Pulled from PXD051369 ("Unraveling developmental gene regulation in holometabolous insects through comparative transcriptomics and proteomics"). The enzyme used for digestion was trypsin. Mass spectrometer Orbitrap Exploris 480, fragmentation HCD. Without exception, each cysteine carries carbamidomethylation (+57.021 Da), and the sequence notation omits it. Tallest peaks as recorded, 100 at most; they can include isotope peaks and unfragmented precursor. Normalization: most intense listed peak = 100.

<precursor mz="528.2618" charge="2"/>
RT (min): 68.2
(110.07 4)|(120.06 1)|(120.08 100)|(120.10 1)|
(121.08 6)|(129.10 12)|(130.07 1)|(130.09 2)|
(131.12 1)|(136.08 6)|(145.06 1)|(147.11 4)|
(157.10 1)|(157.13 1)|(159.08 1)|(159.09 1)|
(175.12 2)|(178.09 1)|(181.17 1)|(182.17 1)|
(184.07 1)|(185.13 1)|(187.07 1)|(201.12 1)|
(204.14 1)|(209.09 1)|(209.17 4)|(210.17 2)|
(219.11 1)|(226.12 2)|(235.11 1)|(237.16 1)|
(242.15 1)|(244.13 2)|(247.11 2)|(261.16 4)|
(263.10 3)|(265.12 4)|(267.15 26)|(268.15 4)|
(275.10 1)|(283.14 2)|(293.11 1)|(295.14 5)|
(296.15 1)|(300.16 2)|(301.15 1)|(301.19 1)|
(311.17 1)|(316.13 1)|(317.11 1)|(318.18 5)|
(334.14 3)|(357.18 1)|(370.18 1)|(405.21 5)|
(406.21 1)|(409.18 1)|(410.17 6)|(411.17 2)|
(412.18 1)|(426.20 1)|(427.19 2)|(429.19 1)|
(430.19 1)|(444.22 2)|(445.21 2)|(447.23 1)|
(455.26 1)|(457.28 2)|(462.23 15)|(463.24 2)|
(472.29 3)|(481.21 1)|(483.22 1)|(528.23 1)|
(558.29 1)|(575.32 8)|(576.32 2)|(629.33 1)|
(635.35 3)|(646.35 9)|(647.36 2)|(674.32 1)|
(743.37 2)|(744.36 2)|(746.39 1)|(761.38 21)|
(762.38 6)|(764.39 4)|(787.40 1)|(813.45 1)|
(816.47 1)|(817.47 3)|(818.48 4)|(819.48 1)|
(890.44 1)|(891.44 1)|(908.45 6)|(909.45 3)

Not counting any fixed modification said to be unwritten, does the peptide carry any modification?
None.

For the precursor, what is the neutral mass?
Multiplying (m/z − 1.00728) by 2 gives a neutral mass of 1054.509 Da.

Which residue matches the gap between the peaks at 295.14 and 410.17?
The difference is 115.03, which corresponds to aspartate (D), residue mass 115.03.

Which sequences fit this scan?
FFDALGSGNK [99%]

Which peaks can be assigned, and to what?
{"120.08": "immonium F", "267.15": "a2", "761.38": "y8", "462.23": "y5", "129.10": "y1-H2O", "646.35": "y7", "575.32": "y6", "410.17": "b3", "908.45": "y9", "762.38": "y8 M+1", "121.08": "immonium F M+1", "318.18": "y3", "405.21": "y4", "295.14": "b2", "147.11": "y1", "261.16": "y2", "268.15": "a2 M+1", "334.14": "internal-FDA", "909.45": "y9 M+1", "263.10": "internal-FD", "130.09": "y1-NH3", "463.24": "y5 M+1", "576.32": "y6 M+1", "647.36": "y7 M+1", "743.37": "y8-H2O", "244.13": "y2-NH3", "411.17": "b3 M+1", "300.16": "internal-DAL", "744.36": "y8-NH3", "445.21": "y5-NH3", "444.22": "y5-H2O", "187.07": "internal-DA", "316.13": "internal-GSGN", "145.06": "internal-GS", "357.18": "internal-DALG", "558.29": "y6-NH3", "235.11": "internal-FD-CO", "242.15": "internal-ALG", "301.15": "y3-NH3", "159.08": "internal-DA-CO", "890.44": "y9-H2O", "185.13": "internal-AL", "447.23": "internal-FDAL", "157.13": "internal-AL-CO", "481.21": "b4", "891.44": "y9-H2O M+1", "296.15": "b2 M+1", "629.33": "y7-NH3", "406.21": "y4 M+1"}

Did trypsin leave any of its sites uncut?
No missed cleavages.